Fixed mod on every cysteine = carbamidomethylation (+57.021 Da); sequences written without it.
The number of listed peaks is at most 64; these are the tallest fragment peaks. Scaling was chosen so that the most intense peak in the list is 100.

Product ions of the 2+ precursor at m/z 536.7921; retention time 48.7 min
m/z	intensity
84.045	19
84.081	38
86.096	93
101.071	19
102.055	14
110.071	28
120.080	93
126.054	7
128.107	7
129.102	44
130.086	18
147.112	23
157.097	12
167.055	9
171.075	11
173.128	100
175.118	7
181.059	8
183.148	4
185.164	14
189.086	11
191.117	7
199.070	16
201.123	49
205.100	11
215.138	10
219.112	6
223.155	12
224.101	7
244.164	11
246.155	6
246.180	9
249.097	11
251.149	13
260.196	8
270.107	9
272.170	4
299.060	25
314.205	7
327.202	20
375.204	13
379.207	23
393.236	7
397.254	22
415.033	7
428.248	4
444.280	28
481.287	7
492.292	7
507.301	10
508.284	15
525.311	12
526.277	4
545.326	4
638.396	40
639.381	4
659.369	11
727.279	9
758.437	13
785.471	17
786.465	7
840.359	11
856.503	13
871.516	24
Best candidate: ESAFLQHIK (high, 99%)
Chemical formula: C49H77N13O14
Monoisotopic mass: 1071.5713 Da
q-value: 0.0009
Order taken from the database: E1-S2
What each peak is: 86.10 = Imm-L/I | 120.08 = Imm-F | 129.10 = y1-H2O+ | 638.40 = y5+ | 84.08 = Imm-K-NH3 | 110.07 = Imm-H | 147.11 = y1+ | 379.21 = internal LQH | 397.25 = y3+ | 101.07 = Imm-Q | 84.05 = Imm-E-H2O | 130.09 = y1-NH3+ | 785.47 = y6+ | 199.07 = b2-H2O+ | 508.28 = y4-NH3+ | 102.06 = a1+ | 856.50 = y7+ | 525.31 = y4+ | 189.09 = a2+ | 507.30 = y4-H2O+ | 270.11 = b3-H2O+ | 260.20 = y2+ | 393.24 = y6++ | 492.29 = internal LQHI | 526.28 = internal FLQH

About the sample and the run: The sample material stems from Mytilus edulis. The sample: material: digestive gland mitochondria; extract: phosphoprotein enrichment; treatment: hypoxia-reoxygenation (10 min anoxia, 15 min reoxygenation). The sample was digested using trypsin. Tandem mass spectra were obtained on Q Exactive.